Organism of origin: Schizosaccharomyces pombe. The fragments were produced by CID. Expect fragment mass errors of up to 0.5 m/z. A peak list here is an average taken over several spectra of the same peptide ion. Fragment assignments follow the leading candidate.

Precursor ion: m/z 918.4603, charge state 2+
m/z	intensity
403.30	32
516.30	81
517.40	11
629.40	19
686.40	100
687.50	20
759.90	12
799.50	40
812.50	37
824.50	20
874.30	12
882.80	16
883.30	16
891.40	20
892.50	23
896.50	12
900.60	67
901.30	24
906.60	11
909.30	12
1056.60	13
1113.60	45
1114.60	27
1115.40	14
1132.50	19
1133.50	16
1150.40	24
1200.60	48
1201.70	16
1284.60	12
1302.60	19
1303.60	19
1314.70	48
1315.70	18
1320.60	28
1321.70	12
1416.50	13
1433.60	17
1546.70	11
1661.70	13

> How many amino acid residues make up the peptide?
17 residues.

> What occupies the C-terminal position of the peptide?
R (arginine).

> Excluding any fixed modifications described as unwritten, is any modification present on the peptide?
The answer is no.

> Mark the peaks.
y3	403.30
y4	516.30
y4 iso1	517.40
y5	629.40
y6	686.40
y6 iso1	687.50
y14^2	759.90
y7	799.50
y15^2	824.50
b9-H2O	891.40
b9	909.30
y9	1056.60
y10	1113.60
y10 iso1	1114.60
b11-H2O	1132.50
b11	1150.40
y11	1200.60
y11 iso1	1201.70
b13-H2O	1302.60
b13-NH3	1303.60
y12	1314.70
y12 iso1	1315.70
b13	1320.60
b13 iso1	1321.70
b14	1433.60
b15	1546.70
b16	1661.70

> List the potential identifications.
STEGFNSGEQLGLLLDR 99%

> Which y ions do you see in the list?
y3, y4, y5, y6, y7, y9, y10, y11, y12, y14 and y15.

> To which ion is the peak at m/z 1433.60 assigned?
The peak at m/z 1433.60 comes from b14, that is, the first 14 residues (STEGFNSGEQLGLL), charge 1+.